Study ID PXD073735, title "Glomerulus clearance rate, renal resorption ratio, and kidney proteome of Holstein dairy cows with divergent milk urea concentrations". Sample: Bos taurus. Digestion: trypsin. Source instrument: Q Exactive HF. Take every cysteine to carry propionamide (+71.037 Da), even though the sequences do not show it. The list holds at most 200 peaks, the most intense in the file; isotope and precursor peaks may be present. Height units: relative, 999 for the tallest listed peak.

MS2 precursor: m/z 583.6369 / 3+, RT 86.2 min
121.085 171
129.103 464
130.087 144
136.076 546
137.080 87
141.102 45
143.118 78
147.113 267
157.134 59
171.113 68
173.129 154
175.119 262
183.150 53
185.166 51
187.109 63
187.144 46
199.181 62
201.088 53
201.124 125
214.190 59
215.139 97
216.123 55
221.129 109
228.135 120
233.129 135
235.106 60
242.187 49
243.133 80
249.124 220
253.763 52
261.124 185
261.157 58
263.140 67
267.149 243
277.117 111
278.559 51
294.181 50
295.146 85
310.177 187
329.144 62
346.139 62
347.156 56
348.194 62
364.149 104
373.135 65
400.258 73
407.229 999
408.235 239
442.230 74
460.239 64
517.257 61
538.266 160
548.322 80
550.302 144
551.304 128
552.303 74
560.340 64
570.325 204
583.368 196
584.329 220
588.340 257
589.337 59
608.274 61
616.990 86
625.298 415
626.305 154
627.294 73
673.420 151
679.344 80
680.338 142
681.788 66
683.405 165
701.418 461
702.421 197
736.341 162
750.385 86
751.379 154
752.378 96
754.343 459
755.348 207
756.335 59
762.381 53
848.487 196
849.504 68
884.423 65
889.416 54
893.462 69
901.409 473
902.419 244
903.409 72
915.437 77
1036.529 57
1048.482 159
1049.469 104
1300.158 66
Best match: KISATSIFFESMPYK (0.99)
Formula: C82H125N17O23S
Theoretical neutral mass: 1747.8855 Da
Share of listed intensity explained: 65%
Backbone bonds with an ion: 11 of 14
Source protein: Serine hydroxymethyltransferase, cytosolic (SHMT1, Q5E9P9)
Residues: 159-173
Protein's organism: Bos taurus
Measured neutral mass: 1747.889 Da
Explained peaks: [(407.229, "y3"), (136.076, "immonium Y"), (901.409, "y7"), (129.103, "y1-18"), (701.418, "b7"), (754.343, "y6"), (625.298, "y5"), (147.113, "y1"), (588.340, "b6"), (902.419, "y7 13C"), (267.149, "int FF-28"), (408.235, "y3 13C"), (249.124, "int FE-28"), (755.348, "y6 13C"), (570.325, "b6-18"), (702.421, "b7 13C"), (848.487, "b8"), (310.177, "y2"), (261.124, "y4-17(2+)"), (683.405, "b7-18"), (736.341, "y6-18"), (538.266, "y4"), (1048.482, "y8"), (626.305, "y5 13C"), (173.129, "int IS-28"), (673.420, "a7"), (130.087, "y1-17"), (201.124, "int IS"), (277.117, "int FE"), (364.149, "int FES"), (137.080, "immonium Y 13C"), (295.146, "int FF"), (400.258, "b4"), (560.340, "a6"), (346.139, "int FES-18"), (348.194, "int SIF"), (608.274, "y5-17"), (214.190, "a2"), (261.157, "int IF"), (347.156, "int SATS"), (242.187, "b2")]